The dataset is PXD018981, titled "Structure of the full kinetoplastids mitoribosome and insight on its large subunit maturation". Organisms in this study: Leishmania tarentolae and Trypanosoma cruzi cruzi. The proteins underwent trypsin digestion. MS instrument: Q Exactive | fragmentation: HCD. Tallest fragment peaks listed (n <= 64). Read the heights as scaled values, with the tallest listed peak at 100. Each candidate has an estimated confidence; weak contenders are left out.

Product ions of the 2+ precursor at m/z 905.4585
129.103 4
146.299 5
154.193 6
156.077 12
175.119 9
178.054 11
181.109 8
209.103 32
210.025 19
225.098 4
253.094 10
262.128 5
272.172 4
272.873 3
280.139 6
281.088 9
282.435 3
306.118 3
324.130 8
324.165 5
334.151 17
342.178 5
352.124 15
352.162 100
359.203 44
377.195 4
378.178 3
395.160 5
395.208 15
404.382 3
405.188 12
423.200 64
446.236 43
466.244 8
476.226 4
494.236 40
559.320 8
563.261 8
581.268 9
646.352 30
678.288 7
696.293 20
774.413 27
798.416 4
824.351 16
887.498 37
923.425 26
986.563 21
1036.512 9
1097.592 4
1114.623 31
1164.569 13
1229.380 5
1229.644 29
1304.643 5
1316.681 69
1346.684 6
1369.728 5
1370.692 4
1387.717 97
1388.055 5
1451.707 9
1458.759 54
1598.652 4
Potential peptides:
1) VDHAASDQVLQSLSPSR (99%)
Modifications: none
Share of listed intensity explained: 86%
Cleavages seen: 14 of 16
Source protein: Dead/DEAH box helicase-like protein (LtaPh_0908600, A0A640KF27)
Protein positions: 79-95
Protein's organism: Leishmania tarentolae
Stretches of unproven order: V1-D2, P15-S16
Assignments: 175.119 y1, 181.109 int HA-CO, 209.103 int HA, 225.098 int DH-CO, 253.094 int DH, 280.139 int HAA, 324.130 int DHA, 324.165 a3, 334.151 b3-H2O, 342.178 y3-NH3, 352.162 b3, 359.203 y3, 405.188 b4-H2O, 423.200 b4, 446.236 y4, 466.244 a5, 476.226 b5-H2O, 494.236 b5, 559.320 y5, 563.261 b6-H2O, 581.268 b6, 646.352 y6, 678.288 b7-H2O, 696.293 b7, 774.413 y7, 798.416 y15²⁺, 824.351 b8, 887.498 y8, 923.425 b9, 986.563 y9, 1036.512 b10, 1097.592 y10-NH3, 1114.623 y10, 1164.569 b11, 1229.644 y11, 1316.681 y12, 1346.684 b13-H2O, 1370.692 y13-NH3, 1387.717 y13, 1451.707 b14, 1458.759 y14